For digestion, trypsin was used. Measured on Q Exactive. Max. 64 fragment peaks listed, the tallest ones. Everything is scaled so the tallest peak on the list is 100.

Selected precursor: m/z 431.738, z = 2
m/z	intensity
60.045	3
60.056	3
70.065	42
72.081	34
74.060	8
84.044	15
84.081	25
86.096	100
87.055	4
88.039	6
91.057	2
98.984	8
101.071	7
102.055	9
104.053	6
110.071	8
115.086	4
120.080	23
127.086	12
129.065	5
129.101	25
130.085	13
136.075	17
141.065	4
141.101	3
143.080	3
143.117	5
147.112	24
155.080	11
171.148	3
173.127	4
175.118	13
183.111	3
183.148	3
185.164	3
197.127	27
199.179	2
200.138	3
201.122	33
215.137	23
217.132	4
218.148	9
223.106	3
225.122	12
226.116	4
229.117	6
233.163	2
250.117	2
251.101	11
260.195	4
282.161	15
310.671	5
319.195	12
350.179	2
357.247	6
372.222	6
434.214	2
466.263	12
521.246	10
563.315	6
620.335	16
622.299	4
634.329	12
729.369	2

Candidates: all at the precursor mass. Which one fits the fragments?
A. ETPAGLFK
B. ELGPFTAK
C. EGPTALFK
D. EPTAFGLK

(B)
Tally of matched b and y ions: 1 for A, 8 for B, 1 for C and 2 for D.

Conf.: 99%
Assignments:
m/z 70.065: P immonium
m/z 74.060: T immonium
m/z 84.044: E-H2O immonium
m/z 84.081: K-NH3 immonium
m/z 86.096: L/I immonium
m/z 102.055: a1+
m/z 120.080: F immonium
m/z 127.086: GP-CO internal
m/z 129.101: y1-H2O+
m/z 130.085: y1-NH3+
m/z 147.112: y1+
m/z 155.080: GP internal
m/z 200.138: y2-H2O+
m/z 201.122: y2-NH3+
m/z 215.137: a2+
m/z 218.148: y2+
m/z 225.122: b2-H2O+
m/z 282.161: y5++
m/z 310.671: y6++
m/z 319.195: y3+
m/z 466.263: y4+
m/z 563.315: y5+
m/z 620.335: y6+